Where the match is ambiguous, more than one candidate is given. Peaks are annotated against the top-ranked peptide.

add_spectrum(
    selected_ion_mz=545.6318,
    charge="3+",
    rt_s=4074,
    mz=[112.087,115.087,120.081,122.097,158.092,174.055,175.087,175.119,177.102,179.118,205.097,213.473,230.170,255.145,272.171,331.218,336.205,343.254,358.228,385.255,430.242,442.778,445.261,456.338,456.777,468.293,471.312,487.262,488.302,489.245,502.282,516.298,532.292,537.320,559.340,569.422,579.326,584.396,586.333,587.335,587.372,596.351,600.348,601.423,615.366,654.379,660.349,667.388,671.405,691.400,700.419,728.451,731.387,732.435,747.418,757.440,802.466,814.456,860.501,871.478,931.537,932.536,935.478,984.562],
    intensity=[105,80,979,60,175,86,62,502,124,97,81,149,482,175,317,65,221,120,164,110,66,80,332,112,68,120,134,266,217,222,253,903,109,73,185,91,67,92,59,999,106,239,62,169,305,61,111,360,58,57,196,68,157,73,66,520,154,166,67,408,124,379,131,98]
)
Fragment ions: 175.119 = y1 | 272.171 = y2 | 385.255 = y3 | 532.292 = y4 | 660.349 = y5 | 731.387 = y6 | 935.478 = y8 | 331.218 = b1 | 445.261 = b2 | 516.298 = b3 | 587.335 = b4 | 700.419 = b5 | 757.440 = b6 | 158.092 = y1-NH3 | 255.145 = y2-NH3 | 468.293 = y4-CH4SO | 596.351 = y5-CH4SO | 667.388 = y6-CH4SO | 814.456 = y7-CH4SO | 871.478 = y8-CH4SO | 984.562 = y9-CH4SO | 488.302 = a3 | 559.340 = a4 | 177.102 = internal GF-CO | 205.097 = internal GF | 112.087 = Imm-R-NH3 | 120.081 = Imm-F | 230.170 = cleaved tag
Proposed peptides: {"(tmt)-TNAALGFAQM(ox)LPR": "99%"}
PTMs: a TMT 6/10/11-plex tag on the N-terminus and oxidation on M10
Calculated monoisotopic mass: 1633.8813 Da
Error: -4.7 ppm
Share of listed intensity explained: 66%
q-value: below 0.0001
Protein match: SPG7 matrix AAA peptidase subunit, paraplegin (SPG7, A0A3Q2HY40)
Location: 598-610
Taxon: Equus caballus

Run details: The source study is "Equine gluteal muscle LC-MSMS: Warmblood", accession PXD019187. Origin (species): Equus caballus. Experimental condition: strain: Warmblood; material: gluteus medius muscle; mixed groups: myofibrillar myopathy and control horses in one TMT10 set; extract: RIPA buffer protein extract, tryptic peptides. Enzymatic digestion was performed using trypsin. The mass spectrometer was Q Exactive HF.